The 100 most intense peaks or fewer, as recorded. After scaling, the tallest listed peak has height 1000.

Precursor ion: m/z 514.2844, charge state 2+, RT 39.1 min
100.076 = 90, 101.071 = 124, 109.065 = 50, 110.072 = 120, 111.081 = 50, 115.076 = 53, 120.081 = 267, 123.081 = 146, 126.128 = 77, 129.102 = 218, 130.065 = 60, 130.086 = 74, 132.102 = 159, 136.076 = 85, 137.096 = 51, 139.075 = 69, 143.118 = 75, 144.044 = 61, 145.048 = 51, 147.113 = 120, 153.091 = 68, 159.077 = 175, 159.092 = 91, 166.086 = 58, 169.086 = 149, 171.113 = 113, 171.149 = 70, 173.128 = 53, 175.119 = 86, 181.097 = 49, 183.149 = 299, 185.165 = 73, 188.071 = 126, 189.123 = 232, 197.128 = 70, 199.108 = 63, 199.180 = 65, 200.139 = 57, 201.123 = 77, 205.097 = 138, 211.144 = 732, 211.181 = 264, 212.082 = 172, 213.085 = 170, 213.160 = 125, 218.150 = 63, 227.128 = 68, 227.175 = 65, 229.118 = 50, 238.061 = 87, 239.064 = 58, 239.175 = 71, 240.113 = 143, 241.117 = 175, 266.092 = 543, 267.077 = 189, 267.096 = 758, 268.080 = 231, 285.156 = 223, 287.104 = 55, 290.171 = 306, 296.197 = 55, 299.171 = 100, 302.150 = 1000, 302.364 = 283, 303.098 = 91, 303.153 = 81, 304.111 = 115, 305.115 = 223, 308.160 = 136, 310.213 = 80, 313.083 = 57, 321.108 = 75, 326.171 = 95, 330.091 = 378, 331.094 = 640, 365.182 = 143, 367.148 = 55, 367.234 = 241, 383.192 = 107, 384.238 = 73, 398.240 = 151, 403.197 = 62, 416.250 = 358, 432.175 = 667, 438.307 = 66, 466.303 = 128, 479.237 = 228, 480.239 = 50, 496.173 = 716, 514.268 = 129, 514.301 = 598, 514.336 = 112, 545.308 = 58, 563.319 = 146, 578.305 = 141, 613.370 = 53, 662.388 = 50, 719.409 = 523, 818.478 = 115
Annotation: y1 205.097, y2 302.150, y3 403.197, b3 285.156, b4 398.240, a2 129.102, Q immonium 101.071, W immonium 159.092, y2 isotope 303.153
Peptide call: VGQLVGATPW
Assignment confidence: 0.80
Close rivals: something else (0.20)

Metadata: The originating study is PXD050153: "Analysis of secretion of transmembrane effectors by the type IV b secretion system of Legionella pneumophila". In terms of species, the sample is from Legionella pneumophila. Proteolysis was carried out with trypsin. Acquisition: HCD on Q Exactive.